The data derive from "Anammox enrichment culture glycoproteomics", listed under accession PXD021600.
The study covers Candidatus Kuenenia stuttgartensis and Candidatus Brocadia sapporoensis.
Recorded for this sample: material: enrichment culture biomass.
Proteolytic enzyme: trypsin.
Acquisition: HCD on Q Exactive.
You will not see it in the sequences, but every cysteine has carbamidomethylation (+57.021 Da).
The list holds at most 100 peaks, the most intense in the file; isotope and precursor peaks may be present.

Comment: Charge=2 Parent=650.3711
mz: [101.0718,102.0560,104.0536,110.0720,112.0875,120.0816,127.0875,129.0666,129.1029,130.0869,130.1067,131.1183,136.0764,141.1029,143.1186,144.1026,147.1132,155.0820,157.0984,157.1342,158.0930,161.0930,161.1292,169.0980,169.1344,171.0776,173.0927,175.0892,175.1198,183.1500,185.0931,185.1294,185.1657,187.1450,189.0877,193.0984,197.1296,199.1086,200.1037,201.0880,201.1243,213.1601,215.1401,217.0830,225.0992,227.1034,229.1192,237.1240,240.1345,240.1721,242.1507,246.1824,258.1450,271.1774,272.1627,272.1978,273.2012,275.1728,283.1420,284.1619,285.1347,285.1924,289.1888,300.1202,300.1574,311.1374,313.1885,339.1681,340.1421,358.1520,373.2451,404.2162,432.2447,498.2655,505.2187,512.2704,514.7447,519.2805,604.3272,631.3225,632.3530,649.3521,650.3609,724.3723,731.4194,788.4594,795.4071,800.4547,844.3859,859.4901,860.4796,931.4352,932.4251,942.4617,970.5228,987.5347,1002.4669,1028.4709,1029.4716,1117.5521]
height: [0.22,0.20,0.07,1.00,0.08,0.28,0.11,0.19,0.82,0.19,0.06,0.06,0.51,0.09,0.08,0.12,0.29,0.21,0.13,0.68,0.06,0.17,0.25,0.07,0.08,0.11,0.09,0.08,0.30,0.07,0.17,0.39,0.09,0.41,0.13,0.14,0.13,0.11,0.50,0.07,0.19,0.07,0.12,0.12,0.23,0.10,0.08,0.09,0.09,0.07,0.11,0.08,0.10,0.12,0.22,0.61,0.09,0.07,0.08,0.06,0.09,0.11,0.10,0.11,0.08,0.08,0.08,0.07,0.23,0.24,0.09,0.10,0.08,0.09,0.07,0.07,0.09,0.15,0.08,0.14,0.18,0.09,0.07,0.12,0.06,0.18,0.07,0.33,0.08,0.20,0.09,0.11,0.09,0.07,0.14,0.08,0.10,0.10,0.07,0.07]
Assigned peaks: [(147.1132, "y1"), (246.1824, "y2"), (432.2447, "y4"), (519.2805, "y5"), (632.3530, "y6"), (731.4194, "y7"), (788.4594, "y8"), (859.4901, "y9"), (987.5347, "y10"), (129.0666, "b2"), (200.1037, "b3"), (313.1885, "b4"), (129.1029, "y1-H2O"), (130.0869, "y1-NH3"), (970.5228, "y10-NH3"), (101.0718, "a2"), (285.1924, "a4"), (102.0560, "imm E"), (130.1067, "y1-H2O iso1")]
Leading candidate: GAAIQAGVLSGEVK
ID confidence: secure, 99%
Runners-up: none found
Chemical formula: C56H98N16O19
Theoretical neutral mass: 1298.7194 Da
Precursor error: +6.3 ppm
Matched intensity: 24%
Bond coverage: 11 of 13